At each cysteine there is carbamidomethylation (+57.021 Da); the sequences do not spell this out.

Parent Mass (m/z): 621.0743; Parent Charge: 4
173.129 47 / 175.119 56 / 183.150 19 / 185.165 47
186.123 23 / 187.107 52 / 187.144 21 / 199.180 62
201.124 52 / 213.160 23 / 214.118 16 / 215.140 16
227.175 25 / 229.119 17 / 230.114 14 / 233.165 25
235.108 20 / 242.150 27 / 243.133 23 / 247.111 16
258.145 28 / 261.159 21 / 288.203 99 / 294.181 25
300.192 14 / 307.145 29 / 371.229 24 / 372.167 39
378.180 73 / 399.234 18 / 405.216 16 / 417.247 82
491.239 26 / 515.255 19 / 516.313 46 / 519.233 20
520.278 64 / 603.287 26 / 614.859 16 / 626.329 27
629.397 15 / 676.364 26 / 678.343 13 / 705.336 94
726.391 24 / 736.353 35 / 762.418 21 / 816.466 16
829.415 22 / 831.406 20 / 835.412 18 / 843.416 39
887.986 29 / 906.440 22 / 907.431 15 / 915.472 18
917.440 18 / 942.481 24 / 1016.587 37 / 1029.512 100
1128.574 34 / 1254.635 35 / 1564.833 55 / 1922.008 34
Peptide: SVYAHFPINVVIQESGSLVEIR with an aluminium ion in place of three protons (+23.958 Da); the site is not settled (confidence 0.90)
Protein's organism: Danio rerio; Observed mass: 2480.268 Da
Labelled peaks:
173.129 47 ? / 175.119 56 y1 / 183.150 19 ? / 185.165 47 ?
186.123 23 ? / 187.107 52 b2 / 187.144 21 ? / 199.180 62 ?
201.124 52 ? / 213.160 23 ? / 214.118 16 ? / 215.140 16 ?
227.175 25 ? / 229.119 17 ? / 230.114 14 ? / 233.165 25 ?
235.108 20 ? / 242.150 27 ? / 243.133 23 ? / 247.111 16 ?
258.145 28 GSL internal / 261.159 21 ? / 288.203 99 y2 / 294.181 25 ?
300.192 14 SLV internal / 307.145 29 ? / 371.229 24 ? / 372.167 39 YAH internal
378.180 73 ? / 399.234 18 y3-H2O / 405.216 16 ? / 417.247 82 y3
491.239 26 ? / 515.255 19 b9^2 / 516.313 46 y4 / 519.233 20 YAHF internal
520.278 64 ? / 603.287 26 ? / 614.859 16 ? / 626.329 27 ?
629.397 15 y5 / 676.364 26 ? / 678.343 13 ? / 705.336 94 b6
726.391 24 b13-NH3^2 / 736.353 35 ? / 762.418 21 ? / 816.466 16 ?
829.415 22 ? / 831.406 20 ? / 835.412 18 ? / 843.416 39 ?
887.986 29 ? / 906.440 22 ? / 907.431 15 ? / 915.472 18 b8
917.440 18 ? / 942.481 24 ? / 1016.587 37 ? / 1029.512 100 b9
1128.574 34 b10 / 1254.635 35 y11 / 1564.833 55 ? / 1922.008 34 ?

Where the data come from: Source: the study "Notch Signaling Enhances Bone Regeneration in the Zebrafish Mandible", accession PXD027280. The biological material was derived from Danio rerio. The sample: material: regenerating mandible tissue. Protease for the digest: trypsin. What were the spectra measured on? Q Exactive HF. Fragments with a clear isotope pattern were recalculated as singly charged ions.